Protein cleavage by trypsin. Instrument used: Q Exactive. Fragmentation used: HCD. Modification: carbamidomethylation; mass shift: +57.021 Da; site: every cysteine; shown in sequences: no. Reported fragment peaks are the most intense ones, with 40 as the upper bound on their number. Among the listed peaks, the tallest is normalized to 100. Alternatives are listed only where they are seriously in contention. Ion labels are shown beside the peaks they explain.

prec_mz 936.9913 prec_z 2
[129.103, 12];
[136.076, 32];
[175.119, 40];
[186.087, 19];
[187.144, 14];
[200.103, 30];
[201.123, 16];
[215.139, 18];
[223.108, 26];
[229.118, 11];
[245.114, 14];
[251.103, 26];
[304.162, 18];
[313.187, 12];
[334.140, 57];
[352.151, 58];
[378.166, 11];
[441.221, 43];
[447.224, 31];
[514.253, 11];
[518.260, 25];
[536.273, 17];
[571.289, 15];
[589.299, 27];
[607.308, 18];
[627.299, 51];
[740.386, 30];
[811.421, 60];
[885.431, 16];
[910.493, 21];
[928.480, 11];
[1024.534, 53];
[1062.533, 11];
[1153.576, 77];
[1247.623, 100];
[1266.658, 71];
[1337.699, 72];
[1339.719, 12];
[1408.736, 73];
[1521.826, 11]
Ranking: none found
Observed mass: 1871.968 Da